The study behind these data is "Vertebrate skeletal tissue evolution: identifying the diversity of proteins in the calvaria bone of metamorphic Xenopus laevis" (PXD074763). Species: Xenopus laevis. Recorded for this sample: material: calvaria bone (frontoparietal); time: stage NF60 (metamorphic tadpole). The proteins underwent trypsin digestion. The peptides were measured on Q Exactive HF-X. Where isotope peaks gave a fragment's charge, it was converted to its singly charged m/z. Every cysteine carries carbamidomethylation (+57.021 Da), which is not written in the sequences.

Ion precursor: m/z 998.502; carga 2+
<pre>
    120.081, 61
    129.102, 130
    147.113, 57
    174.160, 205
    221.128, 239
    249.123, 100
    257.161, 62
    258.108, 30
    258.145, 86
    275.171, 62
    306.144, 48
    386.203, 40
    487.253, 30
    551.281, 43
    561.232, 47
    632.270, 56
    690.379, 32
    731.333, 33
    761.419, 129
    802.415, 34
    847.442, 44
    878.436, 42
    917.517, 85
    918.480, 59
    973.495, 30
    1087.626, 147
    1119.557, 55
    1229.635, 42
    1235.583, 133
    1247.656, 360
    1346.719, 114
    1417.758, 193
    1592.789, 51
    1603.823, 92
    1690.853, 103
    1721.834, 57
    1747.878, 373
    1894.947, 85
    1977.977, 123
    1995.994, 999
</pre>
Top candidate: TFGSGEAVCGLRPLFEQK
Posterior probability: 0.99
Formula: C88H138N24O27S; Calculated monoisotopic mass: 1994.9884 Da; Order not fixed by the main ion series: G5-E6, G10-L11, P13-L14
What each peak is: 1995.994 (prec) | 1747.878 (y16) | 1247.656 (y10) | 221.128 (a2) | 1417.758 (y12) | 1087.626 (y9) | 1235.583 (b12) | 129.102 (y1-18) | 761.419 (y6) | 1346.719 (y11) | 1690.853 (y15) | 249.123 (b2) | 1603.823 (y14) | 258.145 (y2-17) | 1894.947 (y17) | 917.517 (y7) | 275.171 (y2) | 257.161 (y2-18) | 120.081 (imm. F) | 147.113 (y1) | 1721.834 (b16) | 632.270 (b7-18) | 1592.789 (b15) | 306.144 (b3) | 561.232 (b6-18) | 551.281 (y4) | 1229.635 (y10-18) | 386.203 (y3-18) | 802.415 (y14(2+)) | 731.333 (b8-18) | 258.108 (internal EQ) | 487.253 (internal PLFE)